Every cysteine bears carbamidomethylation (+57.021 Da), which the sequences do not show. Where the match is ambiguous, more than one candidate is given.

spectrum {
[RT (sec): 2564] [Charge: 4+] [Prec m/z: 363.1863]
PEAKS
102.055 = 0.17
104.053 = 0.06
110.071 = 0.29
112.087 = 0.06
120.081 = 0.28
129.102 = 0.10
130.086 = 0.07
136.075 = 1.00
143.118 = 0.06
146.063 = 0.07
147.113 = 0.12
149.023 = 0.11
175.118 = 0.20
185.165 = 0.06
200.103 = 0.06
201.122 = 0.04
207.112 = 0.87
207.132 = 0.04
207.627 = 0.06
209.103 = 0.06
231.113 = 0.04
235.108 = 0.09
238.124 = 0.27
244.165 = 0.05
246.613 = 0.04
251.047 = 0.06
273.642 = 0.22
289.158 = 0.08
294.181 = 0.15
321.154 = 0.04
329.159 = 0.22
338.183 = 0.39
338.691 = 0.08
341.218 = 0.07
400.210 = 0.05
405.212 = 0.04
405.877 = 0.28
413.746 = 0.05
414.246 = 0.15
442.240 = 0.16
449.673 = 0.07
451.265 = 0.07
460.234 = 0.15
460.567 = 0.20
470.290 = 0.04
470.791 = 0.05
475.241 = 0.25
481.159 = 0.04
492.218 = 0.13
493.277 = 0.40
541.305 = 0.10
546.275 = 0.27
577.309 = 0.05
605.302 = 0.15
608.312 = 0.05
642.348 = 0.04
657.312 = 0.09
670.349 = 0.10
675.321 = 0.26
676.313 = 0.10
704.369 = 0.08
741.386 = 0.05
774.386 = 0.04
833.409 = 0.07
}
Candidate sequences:
1) AYGRDIVEAHYR (0.99)
Elemental formula: C64H96N20O19
Calculated mass: 1448.7161 Da
Precursor error: +0.0 ppm
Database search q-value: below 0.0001
Precursor neutral mass: 1448.716 Da
Explained peaks: 136.075 -> immonium Y; 207.112 -> a2; 338.183 -> y2; 110.071 -> immonium H; 405.877 -> y10³⁺; 238.124 -> y3²⁺; 546.275 -> y4; 675.321 -> y5; 475.241 -> y3; 273.642 -> y4²⁺; 329.159 -> y5-H2O²⁺; 175.118 -> y1; 460.567 -> y11³⁺ isotope; 102.055 -> immonium E; 442.240 -> internal GRDI; 460.234 -> y11³⁺; 492.218 -> internal YGRD; 235.108 -> b2; 657.312 -> y5-H2O; 209.103 -> internal AH; 112.087 -> immonium R-NH3; 608.312 -> y10²⁺; 321.154 -> y2-NH3; 774.386 -> y6

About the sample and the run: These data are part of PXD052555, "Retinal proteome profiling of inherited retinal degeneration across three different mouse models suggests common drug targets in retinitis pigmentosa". The analysed material came from Mus musculus. Sample conditions: material: retina; genotype: Pde6b rd10 homozygous; health: retinitis pigmentosa model; time: postnatal day 38; setting: dark rearing to postnatal day 28, then cyclic light rearing for 9 days; sex: male. Proteins were subjected to digestion with trypsin. Acquisition details: instrument Q Exactive, fragmentation HCD.